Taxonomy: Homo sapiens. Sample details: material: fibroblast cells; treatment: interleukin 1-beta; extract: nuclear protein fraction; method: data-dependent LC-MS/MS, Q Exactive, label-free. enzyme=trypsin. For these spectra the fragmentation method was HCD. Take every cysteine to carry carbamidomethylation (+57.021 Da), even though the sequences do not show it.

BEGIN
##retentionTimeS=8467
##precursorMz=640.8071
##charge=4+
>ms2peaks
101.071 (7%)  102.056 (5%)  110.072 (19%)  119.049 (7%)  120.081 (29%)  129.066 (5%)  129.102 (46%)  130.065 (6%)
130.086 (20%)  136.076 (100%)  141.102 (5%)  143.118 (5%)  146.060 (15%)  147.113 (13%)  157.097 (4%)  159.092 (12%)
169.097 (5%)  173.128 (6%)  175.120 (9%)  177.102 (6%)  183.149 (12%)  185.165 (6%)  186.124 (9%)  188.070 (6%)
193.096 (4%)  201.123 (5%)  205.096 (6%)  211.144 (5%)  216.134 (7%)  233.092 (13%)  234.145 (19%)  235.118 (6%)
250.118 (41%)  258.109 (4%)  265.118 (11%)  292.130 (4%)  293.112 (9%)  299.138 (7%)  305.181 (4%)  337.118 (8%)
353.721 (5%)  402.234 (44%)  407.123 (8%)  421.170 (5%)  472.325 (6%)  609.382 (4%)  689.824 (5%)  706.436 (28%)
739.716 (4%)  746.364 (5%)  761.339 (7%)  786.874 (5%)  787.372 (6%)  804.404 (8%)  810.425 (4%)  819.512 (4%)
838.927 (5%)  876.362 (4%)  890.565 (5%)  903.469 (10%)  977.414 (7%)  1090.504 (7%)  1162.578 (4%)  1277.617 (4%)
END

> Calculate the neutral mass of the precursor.
2559.199 Da, from (m/z − 1.00728) × 4.

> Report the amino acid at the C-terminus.
K, lysine.

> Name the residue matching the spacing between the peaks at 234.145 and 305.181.
Taking the difference yields 71.036, in agreement with alanine (A), residue mass 71.037.

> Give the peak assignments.
y1+ 147.113
y2+ 234.145
y3+ 305.181
y4+ 402.234
y7+ 804.404
y8+ 903.469
y10+ 1162.578
y11+ 1277.617
y12++ 689.824
y13++ 746.364
y14++ 810.425
y15++ 838.927
y1-H2O+ 129.102
y1-NH3+ 130.086
y2-H2O+ 216.134
y7-NH3+ 787.372
a2+ 250.118
internal-PA-CO 141.102
internal-PA 169.097
internal-GK 186.124
internal-EQ 258.109
internal-YE-CO 265.118
internal-YE 293.112
internal-YEQ 421.170
imm. Q 101.071
imm. E 102.056
imm. Y 136.076
imm. W 159.092

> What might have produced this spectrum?
1) NYYEQWGKLTDCVVMRDPASK: 99%

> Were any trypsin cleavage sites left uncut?
2 missed: after K8 and R16.

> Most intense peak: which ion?
m/z: 136.076 | Ion: imm. Y | Description: the immonium ion of tyrosine

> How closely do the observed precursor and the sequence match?
The calculated m/z is 640.8044, so the error is +4.2 ppm.